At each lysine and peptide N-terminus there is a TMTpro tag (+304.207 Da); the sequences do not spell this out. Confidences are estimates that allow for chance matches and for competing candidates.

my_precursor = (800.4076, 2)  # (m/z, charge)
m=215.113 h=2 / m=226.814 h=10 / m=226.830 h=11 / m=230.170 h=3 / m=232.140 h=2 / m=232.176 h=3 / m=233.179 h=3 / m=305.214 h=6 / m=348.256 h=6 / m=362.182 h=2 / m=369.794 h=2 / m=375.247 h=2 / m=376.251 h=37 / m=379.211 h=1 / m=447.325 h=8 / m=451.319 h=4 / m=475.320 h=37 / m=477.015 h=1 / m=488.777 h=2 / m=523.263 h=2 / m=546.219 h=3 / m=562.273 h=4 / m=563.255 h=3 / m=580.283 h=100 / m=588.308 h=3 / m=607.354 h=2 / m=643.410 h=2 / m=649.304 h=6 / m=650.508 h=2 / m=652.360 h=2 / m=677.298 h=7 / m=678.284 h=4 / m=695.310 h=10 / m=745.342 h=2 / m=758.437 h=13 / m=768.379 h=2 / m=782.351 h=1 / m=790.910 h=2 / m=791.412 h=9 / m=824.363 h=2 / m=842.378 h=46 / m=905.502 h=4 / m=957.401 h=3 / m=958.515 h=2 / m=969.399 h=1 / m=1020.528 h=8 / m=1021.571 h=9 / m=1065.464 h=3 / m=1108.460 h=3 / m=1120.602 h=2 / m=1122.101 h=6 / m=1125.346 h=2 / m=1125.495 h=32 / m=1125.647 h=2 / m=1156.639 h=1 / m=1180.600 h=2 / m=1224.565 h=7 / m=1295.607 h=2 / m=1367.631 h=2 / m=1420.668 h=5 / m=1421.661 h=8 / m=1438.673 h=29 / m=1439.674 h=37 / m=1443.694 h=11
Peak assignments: 232.14 (y2 +GR); 379.21 (y3 +F); 523.26 (y5 +GS); 580.28 (y6 +G); 695.31 (y7 +N[+0.9840]); 842.38 (y8 +F); 957.40 (y9 +D); 1125.50 (y11 +PA); 563.26 (y11^2+); 1224.57 (y12 +V); 376.25 (b1 +A); 475.32 (b2 +V); 643.41 (b4 +PA); 758.44 (b5 +D); 905.50 (b6 +F); 1020.53 (b7 +N[+0.9840]); 215.11 (y2-NH3); 362.18 (y3-NH3); 562.27 (y6-H2O); 677.30 (y7-H2O); 678.28 (y7-NH3); 824.36 (y8-H2O); 1108.46 (y11-NH3); 348.26 (a1); 447.33 (a2); 546.22 (internal PADFN[+0.9840]); 305.21 (cleaved tag)
Putative peptide: AVPADFN[+0.9840]GGSFGR
Estimated confidence: confident
Could also be: none found
Modifications: deamidation on N7 | Formula: C65[13C]7H107N17[15N]2O22 | Bond coverage: 9 of 12 | Neutral mass: 1598.801 Da | Stretches of unproven order: P3-A4, G9-S10, G12-R13

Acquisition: Protease for the digest: trypsin. What were the spectra measured on? Orbitrap Fusion Lumos.